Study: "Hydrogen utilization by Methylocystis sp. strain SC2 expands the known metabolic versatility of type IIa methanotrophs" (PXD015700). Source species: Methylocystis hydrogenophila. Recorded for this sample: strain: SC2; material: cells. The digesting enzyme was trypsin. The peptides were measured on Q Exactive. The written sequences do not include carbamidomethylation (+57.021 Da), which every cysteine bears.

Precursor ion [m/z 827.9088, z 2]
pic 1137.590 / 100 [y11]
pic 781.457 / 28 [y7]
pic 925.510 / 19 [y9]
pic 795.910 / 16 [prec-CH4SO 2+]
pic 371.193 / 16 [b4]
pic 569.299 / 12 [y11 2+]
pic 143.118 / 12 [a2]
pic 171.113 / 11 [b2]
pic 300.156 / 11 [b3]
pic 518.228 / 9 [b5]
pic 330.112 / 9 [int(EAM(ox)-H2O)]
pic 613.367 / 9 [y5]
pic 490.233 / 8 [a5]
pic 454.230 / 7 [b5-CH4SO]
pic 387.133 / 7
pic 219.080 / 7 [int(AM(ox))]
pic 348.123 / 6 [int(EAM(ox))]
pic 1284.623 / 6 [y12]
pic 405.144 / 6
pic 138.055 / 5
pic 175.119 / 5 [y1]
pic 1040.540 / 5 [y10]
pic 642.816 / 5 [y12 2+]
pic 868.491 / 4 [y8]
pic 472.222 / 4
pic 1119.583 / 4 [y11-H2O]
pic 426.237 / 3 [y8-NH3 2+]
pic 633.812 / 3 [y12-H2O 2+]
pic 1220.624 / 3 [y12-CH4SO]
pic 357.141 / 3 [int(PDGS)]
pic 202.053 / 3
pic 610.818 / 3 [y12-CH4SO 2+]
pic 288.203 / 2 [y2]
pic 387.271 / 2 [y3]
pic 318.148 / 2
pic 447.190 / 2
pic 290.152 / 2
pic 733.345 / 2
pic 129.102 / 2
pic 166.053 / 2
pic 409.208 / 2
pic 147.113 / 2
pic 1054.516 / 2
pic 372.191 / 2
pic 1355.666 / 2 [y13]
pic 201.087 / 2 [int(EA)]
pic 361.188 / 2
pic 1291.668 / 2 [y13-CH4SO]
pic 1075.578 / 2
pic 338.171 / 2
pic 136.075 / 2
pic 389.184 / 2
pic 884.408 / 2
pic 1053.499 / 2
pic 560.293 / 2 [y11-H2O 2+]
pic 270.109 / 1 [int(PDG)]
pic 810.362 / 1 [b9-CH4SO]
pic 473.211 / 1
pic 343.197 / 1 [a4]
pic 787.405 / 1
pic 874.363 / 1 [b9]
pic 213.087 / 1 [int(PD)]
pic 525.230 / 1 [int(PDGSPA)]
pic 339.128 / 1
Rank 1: GIEAM(ox)PDGSPAPQ(deam)VLR (confident, 98%)
PTMs: oxidation on M5 and deamidation on Q13 | Chemical formula: C70H115N19O25S | Precursor error: -0.1 ppm | Intensity explained: 85% | Bond coverage: 12 of 15 | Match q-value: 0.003 | Precursor neutral mass: 1653.803 Da | Order taken from the database: G1-I2, P10-A11, P12-Q13